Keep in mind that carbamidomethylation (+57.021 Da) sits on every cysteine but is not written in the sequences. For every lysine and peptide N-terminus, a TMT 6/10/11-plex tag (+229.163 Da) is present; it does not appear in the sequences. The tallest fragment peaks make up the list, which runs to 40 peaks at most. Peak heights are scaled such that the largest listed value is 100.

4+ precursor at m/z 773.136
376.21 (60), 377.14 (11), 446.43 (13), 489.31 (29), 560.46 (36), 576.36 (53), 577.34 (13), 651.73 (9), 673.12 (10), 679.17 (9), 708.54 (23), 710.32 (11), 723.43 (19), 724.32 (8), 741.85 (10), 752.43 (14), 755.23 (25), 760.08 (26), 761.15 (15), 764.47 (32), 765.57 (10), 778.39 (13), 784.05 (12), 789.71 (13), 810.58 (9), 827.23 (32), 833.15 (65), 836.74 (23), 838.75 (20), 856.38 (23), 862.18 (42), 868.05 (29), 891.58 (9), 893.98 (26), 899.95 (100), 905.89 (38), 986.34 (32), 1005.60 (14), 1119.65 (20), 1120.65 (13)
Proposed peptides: {"SSFQVLNNPQAQQGCSCGSSFSIK": "90%"}
Calculated monoisotopic mass: 3088.5112 Da | Backbone bonds with an ion: 11 of 23 | Measured neutral mass: 3088.515 Da
Peak annotations: y1 376.21, y3 576.36, b8^2+ 560.46, y16^2+ 986.34, y2 489.31, b13^2+ 836.74, b11^2+ 708.54, b8 1119.65, y4 723.43, b7 1005.60, b6^2+ 446.43, b8 13C 1120.65, b5 778.39, y3 13C 577.34, y1 13C 377.14, b6 891.58, y5 810.58, y4 13C 724.32

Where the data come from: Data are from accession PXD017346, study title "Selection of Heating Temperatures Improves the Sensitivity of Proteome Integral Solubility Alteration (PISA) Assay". The sample derives from Homo sapiens. Sample conditions: material: cell line lysate. Proteins were digested with trypsin. Instrument: Orbitrap Fusion, CID. Expect fragment mass errors of up to 0.5 m/z.